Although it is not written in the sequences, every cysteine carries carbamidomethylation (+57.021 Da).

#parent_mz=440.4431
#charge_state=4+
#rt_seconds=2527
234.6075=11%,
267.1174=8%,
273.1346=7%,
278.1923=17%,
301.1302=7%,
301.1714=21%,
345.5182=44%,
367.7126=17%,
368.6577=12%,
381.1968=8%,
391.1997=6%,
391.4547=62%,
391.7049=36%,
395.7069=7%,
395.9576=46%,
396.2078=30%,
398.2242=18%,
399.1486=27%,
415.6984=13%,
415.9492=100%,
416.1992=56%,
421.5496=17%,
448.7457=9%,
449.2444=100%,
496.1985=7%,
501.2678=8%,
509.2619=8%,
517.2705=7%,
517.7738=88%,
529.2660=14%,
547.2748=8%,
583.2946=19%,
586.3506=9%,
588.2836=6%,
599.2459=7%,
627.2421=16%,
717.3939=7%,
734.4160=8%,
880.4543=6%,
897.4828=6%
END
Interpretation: S[+79.9663]R[+6.0201]S[+79.9663]PMHYMYR[+6.0201]PR[+6.0201]
Certainty: 99%
Other possibilities: n/a
Modified residues: phosphorylation on S1, a heavy SILAC label on R2, phosphorylation on S3, a heavy SILAC label on R10 and a heavy SILAC label on R12
Calculated monoisotopic mass: 1757.7431 Da
Precursor mass error: +0.1 ppm
Intensity explained: 63%
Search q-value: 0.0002
Fragment ions: y2 = 278.1923, y5 = 734.4160, y5++ = 367.7126, y6 = 897.4828, y6++ = 449.2444, y7++ = 517.7738, y7+++ = 345.5182, y8++ = 583.2946, y9+++ = 421.5496, y4-NH3 = 586.3506, y5-NH3 = 717.3939, y6-NH3 = 880.4543, y7-NH3++ = 509.2619, b3-H3PO4 = 399.1486, b4-H3PO4 = 496.1985, b5-H3PO4 = 627.2421, prec-H3PO4++++ = 415.9492, internal-HY-CO = 273.1346, internal-HY = 301.1302, prec-H3PO4++++ isotope = 416.1992

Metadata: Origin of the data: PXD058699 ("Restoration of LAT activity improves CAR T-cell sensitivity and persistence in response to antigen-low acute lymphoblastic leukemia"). The origin of the sample is Homo sapiens. Sample details: strain: Jurkat (CD22BBz CAR clone) co-incubated with NALM6; material: cells; time: 15 min co-incubation; extract: phosphopeptides (TiO2 and Fe-NTA enrichment); fraction: high pH fraction 6. Digest: trypsin. Mass spectrometer: Q Exactive HF-X. Fragmentation method: HCD.